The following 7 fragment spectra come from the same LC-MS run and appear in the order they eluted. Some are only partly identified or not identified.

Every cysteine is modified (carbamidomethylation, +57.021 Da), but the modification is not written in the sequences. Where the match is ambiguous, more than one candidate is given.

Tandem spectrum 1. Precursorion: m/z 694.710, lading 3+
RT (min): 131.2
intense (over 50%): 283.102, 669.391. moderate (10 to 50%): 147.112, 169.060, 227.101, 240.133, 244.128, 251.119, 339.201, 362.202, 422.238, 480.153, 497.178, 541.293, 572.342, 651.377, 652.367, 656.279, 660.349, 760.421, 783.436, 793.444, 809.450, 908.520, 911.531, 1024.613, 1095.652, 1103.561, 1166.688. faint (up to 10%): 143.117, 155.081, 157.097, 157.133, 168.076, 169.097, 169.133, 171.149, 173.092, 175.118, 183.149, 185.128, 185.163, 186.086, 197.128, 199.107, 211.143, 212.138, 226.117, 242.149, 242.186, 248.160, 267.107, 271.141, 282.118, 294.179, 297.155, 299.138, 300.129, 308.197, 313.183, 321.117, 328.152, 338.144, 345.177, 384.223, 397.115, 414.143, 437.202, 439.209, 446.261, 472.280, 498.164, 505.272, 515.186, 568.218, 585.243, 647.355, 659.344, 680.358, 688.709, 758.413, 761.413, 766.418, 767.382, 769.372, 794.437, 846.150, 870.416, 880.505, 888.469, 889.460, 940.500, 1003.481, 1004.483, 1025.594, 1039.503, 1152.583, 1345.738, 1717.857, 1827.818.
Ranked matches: {"QGNMTAALQAALKNPPINTK picked at isotope +1": "90%"}
Assignments:
147.112,y1
157.133,int AL-CO
168.076,b2-H2O
169.060,b2-NH3
173.092,y3-NH3²⁺
183.149,int PI-CO
185.128,int AL
186.086,b2
211.143,int PI
226.117,int TAA-H2O
242.149,int LQ
242.186,int LK
244.128,int TAA
248.160,y2
271.141,int QAA
282.118,b3-H2O
283.102,b3-NH3
300.129,b3
308.197,int PPI
345.177,y3-NH3
362.202,y3
384.223,int AALQ
414.143,b4-NH3
422.238,int NPPI
515.186,b5-NH3
572.342,y5
585.243,b6-H2O
651.377,y6-H2O
652.367,y6-NH3
656.279,b7-H2O
669.391,y6
688.709,precursor-NH3³⁺
769.372,b8-H2O
783.436,y7
911.531,y8
1024.613,y9
1039.503,b11-H2O
1095.652,y10
1152.583,b12-H2O
1166.688,y11

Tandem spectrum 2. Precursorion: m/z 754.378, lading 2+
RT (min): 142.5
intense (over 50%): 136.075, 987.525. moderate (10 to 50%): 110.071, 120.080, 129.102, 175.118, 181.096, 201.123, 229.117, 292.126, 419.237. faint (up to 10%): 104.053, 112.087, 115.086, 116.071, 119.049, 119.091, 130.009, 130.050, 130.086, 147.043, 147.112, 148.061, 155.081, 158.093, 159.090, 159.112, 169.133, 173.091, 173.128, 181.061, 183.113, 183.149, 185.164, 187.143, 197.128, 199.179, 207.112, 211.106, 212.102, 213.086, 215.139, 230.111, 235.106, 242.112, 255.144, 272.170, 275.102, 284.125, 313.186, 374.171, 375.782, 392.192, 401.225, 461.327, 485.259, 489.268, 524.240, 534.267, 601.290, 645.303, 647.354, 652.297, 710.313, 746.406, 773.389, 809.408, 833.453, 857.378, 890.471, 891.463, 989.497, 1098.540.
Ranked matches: {"EVYQPGSVLDFPR picked at isotope +1": "75%", "EVYQ(+0.98)PGSVLDFPR": "15%"}
Deamidation and a 13C precursor both add about 1 Da.
Assignments (best match):
112.087,Imm-R-NH3
120.080,Imm-F
136.075,Imm-Y
155.081,int PG
158.093,y1-NH3
175.118,y1
201.123,a2
211.106,b2-H2O
229.117,b2
242.112,int PGS
255.144,y2-NH3
272.170,y2
292.126,int YQ
374.171,b3-H2O
401.225,y3-H2O
419.237,y3
485.259,y9-H2O²⁺
534.267,y4
647.354,y5
746.406,y6
833.453,y7
890.471,y8
987.525,y9
1098.540,y10-NH3

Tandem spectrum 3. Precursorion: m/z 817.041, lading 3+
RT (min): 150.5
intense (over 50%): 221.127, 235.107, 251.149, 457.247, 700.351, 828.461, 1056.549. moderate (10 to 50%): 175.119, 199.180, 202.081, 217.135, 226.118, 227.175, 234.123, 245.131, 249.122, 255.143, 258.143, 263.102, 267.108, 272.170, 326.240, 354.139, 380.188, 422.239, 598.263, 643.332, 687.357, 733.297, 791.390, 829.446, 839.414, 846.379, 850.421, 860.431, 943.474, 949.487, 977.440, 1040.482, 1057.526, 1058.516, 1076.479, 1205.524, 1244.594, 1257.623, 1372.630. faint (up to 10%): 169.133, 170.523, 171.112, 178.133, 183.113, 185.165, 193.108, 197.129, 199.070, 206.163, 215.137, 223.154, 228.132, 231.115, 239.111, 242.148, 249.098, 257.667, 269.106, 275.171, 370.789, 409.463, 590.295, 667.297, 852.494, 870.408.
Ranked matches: {"TFTDHMLMVEWNDKGWGQPR picked at isotope +1": "85%"}
Assignments:
175.119,y1
221.127,a2
231.115,b2-H2O
249.122,b2
255.143,y2-NH3
272.170,y2
354.139,int TDH
457.247,y4
643.332,y5
700.351,y6
733.297,b6
828.461,y7
846.379,b7
943.474,y8
977.440,b8
1040.482,y9-NH3
1057.526,y9
1076.479,b9
1205.524,b10
1372.630,y11

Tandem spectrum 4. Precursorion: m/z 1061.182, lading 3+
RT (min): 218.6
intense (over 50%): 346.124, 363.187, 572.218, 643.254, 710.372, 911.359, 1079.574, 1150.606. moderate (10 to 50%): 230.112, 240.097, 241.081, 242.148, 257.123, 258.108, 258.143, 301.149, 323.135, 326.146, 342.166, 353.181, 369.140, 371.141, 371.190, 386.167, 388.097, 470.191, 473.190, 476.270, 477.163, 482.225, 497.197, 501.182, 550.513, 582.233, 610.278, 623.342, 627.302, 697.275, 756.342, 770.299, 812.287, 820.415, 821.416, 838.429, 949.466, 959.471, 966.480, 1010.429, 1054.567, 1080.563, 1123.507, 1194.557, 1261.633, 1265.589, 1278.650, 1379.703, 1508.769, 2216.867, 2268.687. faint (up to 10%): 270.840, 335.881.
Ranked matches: {"SEEMQTVQQEQLLQETQALQQSFLSEK picked at isotope +1": "85%"}
Assignments:
230.112,int QT
240.097,int QE-H2O
242.148,int QL
257.123,int QQ
258.108,int QE
258.143,y2-H2O
301.149,int TQA
346.124,b3
353.181,int EQL-H2O
363.187,y3
371.190,int EQL
386.167,int QQE
476.270,y4
477.163,b4
623.342,y5
710.372,y6
820.415,y7-H2O
821.416,y7-H2O iso1
838.429,y7
949.466,y8-NH3
966.480,y8
1079.574,y9
1150.606,y10
1261.633,y11-NH3
1278.650,y11
1379.703,y12
1508.769,y13

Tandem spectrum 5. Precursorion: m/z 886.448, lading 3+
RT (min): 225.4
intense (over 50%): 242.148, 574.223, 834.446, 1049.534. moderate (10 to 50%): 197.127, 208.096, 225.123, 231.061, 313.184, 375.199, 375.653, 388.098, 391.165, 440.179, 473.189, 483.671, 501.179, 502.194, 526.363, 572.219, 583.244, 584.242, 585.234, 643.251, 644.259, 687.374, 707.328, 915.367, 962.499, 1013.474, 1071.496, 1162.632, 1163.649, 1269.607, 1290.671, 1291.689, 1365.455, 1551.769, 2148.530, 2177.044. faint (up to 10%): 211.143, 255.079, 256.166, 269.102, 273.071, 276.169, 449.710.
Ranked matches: {"IQASTMAFKQMEQISQFLQAAER picked at isotope +1": "90%"}
Assignments:
225.123,b2-NH3
242.148,b2
276.169,int FK
313.184,b3
375.199,y3
391.165,int ASTM
687.374,y6
834.446,y7
962.499,y8
1049.534,y9
1162.632,y10
1290.671,y11

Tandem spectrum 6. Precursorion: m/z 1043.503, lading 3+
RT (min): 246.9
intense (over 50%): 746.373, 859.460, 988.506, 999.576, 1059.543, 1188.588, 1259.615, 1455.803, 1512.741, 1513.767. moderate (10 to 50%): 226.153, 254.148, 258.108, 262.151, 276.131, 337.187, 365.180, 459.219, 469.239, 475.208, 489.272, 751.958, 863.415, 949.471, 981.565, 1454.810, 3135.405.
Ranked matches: {"ANPVFDYQLYFQEPGVAEAELEQNLSR picked at isotope +1": "85%"}
Assignments:
254.148,int PGV
258.108,int QE
262.151,y2
276.131,int FQ
365.180,b4-NH3
459.219,int PVFD
489.272,y4
746.373,y6
859.460,y7
988.506,y8
1059.543,y9
1188.588,y10
1259.615,y11
1512.741,y14

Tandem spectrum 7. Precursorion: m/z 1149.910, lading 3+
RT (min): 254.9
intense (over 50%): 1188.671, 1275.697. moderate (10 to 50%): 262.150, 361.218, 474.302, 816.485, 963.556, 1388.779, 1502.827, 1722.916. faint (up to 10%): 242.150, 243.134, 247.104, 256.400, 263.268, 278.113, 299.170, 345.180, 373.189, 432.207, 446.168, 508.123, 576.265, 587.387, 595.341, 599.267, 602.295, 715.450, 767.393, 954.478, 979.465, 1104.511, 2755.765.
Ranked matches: {"SGSISYTELQQALSQMGYNLSPQFTQLLVSR picked at isotope +1": "80%"}
Assignments:
242.150,int LQ
243.134,int EL
262.150,y2
278.113,int YN
345.180,b4
361.218,y3
373.189,int PQF
432.207,b5
474.302,y4
587.387,y5
602.295,int PQFTQ
715.450,y6
816.485,y7
963.556,y8
1188.671,y10
1275.697,y11
1388.779,y12
1502.827,y13
1722.916,y15

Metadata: Taxonomy: Homo sapiens. Recorded for this sample: material: colon mucosa biopsy; clinical group: rheumatoid arthritis, gastrointestinal healthy; method: label-free LC-MS/MS, Q Exactive Plus, positive DDA. Proteolytic enzyme: trypsin. Fragmentation method: HCD.